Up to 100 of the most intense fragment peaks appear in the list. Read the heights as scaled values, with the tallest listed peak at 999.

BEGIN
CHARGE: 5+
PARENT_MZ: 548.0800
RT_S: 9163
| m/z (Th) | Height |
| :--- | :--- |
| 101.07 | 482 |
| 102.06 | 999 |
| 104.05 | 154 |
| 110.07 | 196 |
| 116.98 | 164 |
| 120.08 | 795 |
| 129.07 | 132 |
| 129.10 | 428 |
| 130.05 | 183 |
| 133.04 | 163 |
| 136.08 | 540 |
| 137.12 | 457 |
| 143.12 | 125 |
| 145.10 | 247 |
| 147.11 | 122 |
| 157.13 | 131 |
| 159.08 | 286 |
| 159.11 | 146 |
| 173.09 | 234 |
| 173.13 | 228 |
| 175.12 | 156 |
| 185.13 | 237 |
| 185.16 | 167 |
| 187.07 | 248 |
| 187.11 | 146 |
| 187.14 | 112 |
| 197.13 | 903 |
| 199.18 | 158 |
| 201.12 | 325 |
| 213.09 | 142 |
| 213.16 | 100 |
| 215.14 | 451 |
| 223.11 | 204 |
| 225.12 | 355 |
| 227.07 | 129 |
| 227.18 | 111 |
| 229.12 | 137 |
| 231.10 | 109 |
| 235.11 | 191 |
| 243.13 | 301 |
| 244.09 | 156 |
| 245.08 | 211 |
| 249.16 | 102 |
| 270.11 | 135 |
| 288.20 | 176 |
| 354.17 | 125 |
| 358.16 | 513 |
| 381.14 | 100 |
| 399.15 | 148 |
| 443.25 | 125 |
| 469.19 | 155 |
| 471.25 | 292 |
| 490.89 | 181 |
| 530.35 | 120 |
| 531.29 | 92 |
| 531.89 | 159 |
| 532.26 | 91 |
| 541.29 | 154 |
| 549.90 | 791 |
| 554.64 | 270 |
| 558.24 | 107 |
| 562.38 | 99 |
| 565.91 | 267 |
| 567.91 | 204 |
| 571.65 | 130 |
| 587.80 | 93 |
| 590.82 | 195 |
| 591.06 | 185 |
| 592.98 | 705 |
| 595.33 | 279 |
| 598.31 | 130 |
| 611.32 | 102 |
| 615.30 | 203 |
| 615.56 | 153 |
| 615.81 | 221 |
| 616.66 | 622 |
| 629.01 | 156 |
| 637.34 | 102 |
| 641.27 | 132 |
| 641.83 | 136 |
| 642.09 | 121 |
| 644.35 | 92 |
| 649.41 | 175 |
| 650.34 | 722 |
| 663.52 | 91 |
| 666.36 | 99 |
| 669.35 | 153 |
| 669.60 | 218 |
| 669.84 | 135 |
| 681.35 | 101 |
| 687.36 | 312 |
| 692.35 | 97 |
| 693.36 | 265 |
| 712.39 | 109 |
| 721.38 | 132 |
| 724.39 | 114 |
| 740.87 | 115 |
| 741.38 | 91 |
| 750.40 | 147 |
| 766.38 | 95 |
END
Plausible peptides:
1) ELEDATETADAM(+15.99)NREVSSLKNKLR, 90%
Formula: C111H190N34O44S; Precursor mass error: +8.8 ppm; Bonds covered: 9 of 23; From protein: Myosin-9 (MYH9, P35579); Protein's organism: Homo sapiens; Observed mass: 2735.364 Da; Stretches of unproven order: E1-L2, E3-A5, A11-K22
Explained peaks: a1 at 102.06 | imm. M at 104.05 | y1 at 175.12 | a2 at 215.14 | b2-H2O at 225.12 | b2 at 243.13 | y2 at 288.20 | b3-H2O at 354.17 | internal-LED at 358.16 | b4-H2O at 469.19 | y14 3+ at 554.64 | b5 at 558.24 | y15 3+ at 592.98 | y16 3+ at 616.66 | b6-H2O at 641.27 | y17 3+ at 650.34 | y18 3+ at 693.36

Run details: The sample material stems from Homo sapiens. The sample: material: breast tumour tissue (FFPE) spiked with super-SILAC mix. Proteolysis was carried out with trypsin. The experiment used HCD for fragmentation.